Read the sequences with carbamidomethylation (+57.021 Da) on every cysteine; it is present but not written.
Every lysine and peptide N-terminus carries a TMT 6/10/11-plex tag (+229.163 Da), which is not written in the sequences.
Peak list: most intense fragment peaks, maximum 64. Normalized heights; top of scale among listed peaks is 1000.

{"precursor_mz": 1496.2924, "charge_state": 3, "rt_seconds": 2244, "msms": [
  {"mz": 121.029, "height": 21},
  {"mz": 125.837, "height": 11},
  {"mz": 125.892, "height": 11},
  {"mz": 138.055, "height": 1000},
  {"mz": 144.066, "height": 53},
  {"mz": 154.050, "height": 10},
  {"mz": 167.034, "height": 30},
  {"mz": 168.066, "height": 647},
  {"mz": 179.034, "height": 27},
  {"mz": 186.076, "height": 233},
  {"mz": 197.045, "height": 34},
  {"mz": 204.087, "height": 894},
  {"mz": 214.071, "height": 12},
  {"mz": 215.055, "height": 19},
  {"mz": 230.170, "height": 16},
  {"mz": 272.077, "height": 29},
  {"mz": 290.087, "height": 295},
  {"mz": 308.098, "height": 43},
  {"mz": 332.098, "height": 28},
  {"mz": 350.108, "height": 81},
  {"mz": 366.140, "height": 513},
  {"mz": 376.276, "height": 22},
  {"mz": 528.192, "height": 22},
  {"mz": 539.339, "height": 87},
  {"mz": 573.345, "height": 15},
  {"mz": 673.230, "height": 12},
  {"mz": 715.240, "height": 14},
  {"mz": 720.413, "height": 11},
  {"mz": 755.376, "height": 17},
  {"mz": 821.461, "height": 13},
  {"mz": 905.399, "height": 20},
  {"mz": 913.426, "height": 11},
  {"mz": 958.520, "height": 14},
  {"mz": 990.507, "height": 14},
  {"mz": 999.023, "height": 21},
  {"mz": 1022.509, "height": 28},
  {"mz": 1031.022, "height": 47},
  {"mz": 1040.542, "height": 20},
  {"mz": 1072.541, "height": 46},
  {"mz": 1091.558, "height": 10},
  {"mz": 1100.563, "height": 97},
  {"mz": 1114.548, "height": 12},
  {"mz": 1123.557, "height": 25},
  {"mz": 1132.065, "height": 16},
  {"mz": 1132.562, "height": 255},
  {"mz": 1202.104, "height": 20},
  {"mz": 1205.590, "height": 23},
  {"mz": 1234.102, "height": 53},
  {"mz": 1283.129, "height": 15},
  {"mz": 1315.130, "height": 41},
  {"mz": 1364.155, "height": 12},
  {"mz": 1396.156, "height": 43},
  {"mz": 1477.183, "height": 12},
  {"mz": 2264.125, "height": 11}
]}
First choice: LTEFTHN(+2423.85)STM(+15.99)DYK as its M+2 isotope
Confidence: 0.90
PTMs: an N-glycan of composition HexNAc5Hex4Fuc1NeuGc2 on N7 and oxidation on M10
Formula: C177[13C]8H292N26[15N]2O96S
Calculated monoisotopic mass: 4483.8758 Da
Intensity explained: 86%
Bonds covered: 6 of 12
Taxon: Mus musculus
Order taken from the database: L1-E3, N7-D11
Labelled peaks: HexNAc fragment oxonium = 138.055, HexNAc fragment oxonium = 144.066, HexNAc-2H2O oxonium = 168.066, HexNAc-H2O oxonium = 186.076, HexNAc oxonium = 204.087, cleaved tag = 230.170, NeuGc-H2O oxonium = 290.087, NeuGc oxonium = 308.098, HexHexNAc oxonium = 366.140, y1 = 376.276, Hex2HexNAc oxonium = 528.192, y2 = 539.339, b3 = 573.345, b4 = 720.413, Y1^3+ = 755.376, b5 = 821.461, b6 = 958.520, Y0^2+ = 1031.022, Y1^2+ = 1132.562, Y1+Fuc^2+ = 1205.590, Y2^2+ = 1234.102, Y3^2+ = 1315.130, Y4^2+ = 1396.156, Y5^2+ = 1477.183, Y1 = 2264.125

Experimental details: Organism: Mus musculus. Plasma from pre-diabetic NOD mice (a type 1 diabetes model) was profiled as whole depleted plasma and as plasma-derived extracellular vesicle fractions. The aim was to test whether parallel analysis increases proteome depth and helps find tissue-enriched proteins. The sample: strain: NOD; fraction: HiRIEF fraction 01. Proteins were subjected to digestion with trypsin. Fragmentation was carried out by HCD, with Q Exactive HF as the instrument.